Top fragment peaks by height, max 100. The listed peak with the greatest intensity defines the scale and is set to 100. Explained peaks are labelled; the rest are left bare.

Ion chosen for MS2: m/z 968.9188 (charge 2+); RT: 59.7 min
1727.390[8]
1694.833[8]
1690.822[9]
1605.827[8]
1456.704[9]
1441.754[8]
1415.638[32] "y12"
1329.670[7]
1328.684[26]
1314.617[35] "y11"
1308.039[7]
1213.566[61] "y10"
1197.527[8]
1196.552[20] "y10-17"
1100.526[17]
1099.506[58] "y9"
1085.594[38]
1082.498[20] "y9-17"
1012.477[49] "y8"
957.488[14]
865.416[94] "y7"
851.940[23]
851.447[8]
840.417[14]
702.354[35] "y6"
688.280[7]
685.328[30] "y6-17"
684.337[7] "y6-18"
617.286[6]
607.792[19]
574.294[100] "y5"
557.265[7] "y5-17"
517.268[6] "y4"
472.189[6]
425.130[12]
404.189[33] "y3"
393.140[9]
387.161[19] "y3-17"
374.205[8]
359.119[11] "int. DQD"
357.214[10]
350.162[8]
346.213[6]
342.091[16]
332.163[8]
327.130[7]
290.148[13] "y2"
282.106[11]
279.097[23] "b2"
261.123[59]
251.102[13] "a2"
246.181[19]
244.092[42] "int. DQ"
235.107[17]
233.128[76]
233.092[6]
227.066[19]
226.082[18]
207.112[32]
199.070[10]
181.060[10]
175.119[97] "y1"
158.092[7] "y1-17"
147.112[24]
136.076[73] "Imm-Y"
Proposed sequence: YDQDTTNSFYQGLNDR, 0.99
PTMs: none
Theoretical neutral mass: 1935.8235 Da
Precursor error: -0.2 ppm
Cleavages seen: 13 of 15
From protein: Oligopeptidase F (pepF, A0A0B6AR47)
Location: 87-102
Order not shown by the fragments: Y1-D2, Q3-D4
Probable co-eluting peptide: SFPYINEPTRENLEVK (2+), giving y1 147.112, b2 235.107, y2 246.181, b3 332.163, y9 1085.594, y11 1328.684, y12 1441.754

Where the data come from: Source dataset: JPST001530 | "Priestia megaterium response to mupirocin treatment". Species of origin: Priestia megaterium NBRC 15308 = ATCC 14581. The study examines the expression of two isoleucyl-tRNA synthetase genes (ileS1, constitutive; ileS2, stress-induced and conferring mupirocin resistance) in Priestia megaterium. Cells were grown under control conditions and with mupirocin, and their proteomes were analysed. Conditions of this sample: strain: NBRC 15308 (ATCC 14581). The digestion used trypsin. Instrument for these spectra: Q Exactive.